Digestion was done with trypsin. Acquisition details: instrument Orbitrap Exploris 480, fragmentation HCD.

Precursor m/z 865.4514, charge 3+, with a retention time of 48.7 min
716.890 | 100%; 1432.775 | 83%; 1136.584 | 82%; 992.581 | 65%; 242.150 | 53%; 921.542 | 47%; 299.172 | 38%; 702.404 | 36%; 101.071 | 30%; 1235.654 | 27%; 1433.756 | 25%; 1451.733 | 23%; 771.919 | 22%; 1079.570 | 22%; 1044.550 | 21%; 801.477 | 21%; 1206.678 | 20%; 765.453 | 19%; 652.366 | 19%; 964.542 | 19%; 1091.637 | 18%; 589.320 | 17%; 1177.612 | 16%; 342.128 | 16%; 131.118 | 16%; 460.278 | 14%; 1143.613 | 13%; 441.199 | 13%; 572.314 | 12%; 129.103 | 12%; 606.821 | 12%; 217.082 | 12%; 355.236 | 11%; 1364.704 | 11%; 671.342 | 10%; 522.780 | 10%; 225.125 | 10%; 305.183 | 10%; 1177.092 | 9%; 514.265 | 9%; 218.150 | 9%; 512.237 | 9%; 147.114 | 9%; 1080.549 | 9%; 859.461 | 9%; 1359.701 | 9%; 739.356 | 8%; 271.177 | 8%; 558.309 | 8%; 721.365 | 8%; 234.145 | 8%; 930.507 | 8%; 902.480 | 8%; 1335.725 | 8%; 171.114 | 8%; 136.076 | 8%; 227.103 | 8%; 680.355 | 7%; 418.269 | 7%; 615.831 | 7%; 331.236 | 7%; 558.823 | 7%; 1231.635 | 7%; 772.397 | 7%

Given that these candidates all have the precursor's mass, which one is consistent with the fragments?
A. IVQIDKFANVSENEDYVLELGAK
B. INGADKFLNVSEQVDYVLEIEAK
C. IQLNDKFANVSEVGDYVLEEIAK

C

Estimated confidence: 99%
Ion assignments: {"1136.584": "y10+", "242.150": "b2+", "702.404": "y6+", "101.071": "Imm-Q", "1235.654": "y11+", "1451.733": "y13+", "1079.570": "y9+", "1044.550": "b9+", "801.477": "y7+", "964.542": "y8+", "589.320": "y5+", "460.278": "y4+", "1143.613": "b10+", "572.314": "b10++", "129.103": "y1-H2O+", "606.821": "b11-H2O++", "217.082": "int. SE", "355.236": "b3+", "1364.704": "y12+", "671.342": "b12-H2O++", "522.780": "b9++", "225.125": "b2-NH3+", "1177.092": "y21++", "514.265": "b9-NH3++", "218.150": "y2+", "147.114": "y1+", "859.461": "b7+", "1359.701": "b12+", "721.365": "b13-NH3++", "930.507": "b8+", "136.076": "Imm-Y", "680.355": "b12++", "615.831": "b11++", "331.236": "y3+"}
Further peaks fit a co-eluting peptide: LGQPEDVAGVISFLASK [z=2] - b2+ 171.114, y2+ 234.145, b3+ 299.172, y3+ 305.183, y4+ 418.269, y6+ 652.366, y7+ 765.453, y9+ 921.542, y10+ 992.581, y12+ 1206.678, y13+ 1335.725, y14+ 1432.775